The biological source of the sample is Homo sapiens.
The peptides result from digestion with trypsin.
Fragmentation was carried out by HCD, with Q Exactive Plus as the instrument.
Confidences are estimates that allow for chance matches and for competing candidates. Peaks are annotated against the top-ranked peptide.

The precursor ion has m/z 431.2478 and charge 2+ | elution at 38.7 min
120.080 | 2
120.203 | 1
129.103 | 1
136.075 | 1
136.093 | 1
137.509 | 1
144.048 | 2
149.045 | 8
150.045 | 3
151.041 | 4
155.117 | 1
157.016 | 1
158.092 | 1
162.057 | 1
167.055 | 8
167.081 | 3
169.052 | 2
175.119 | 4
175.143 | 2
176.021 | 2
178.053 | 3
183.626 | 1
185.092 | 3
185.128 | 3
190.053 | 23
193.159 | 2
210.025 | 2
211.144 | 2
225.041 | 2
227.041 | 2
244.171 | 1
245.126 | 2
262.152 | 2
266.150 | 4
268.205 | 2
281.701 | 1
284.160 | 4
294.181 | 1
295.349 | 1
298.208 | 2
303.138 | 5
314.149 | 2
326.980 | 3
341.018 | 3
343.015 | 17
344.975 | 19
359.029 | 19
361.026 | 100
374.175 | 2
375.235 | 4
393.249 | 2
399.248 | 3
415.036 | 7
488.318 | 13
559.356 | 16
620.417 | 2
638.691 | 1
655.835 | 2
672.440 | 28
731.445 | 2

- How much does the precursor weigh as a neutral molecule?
  860.481 Da. Working: subtract the proton mass 1.00728 from the m/z, then multiply by 2.

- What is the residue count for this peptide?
  7 residues.

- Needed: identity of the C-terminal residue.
  R, that is, arginine.

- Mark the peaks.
  158.092 is y1-NH3; 162.057 is a1; 175.119 is y1; 190.053 is b1; 245.126 is y2-NH3; 262.152 is y2; 303.138 is b2; 374.175 is b3; 375.235 is y3; 399.248 is prec-CH4SO(2+); 488.318 is y4; 559.356 is y5; 672.440 is y6

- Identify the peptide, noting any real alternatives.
  (ac)-M(ox)LALISR - 99%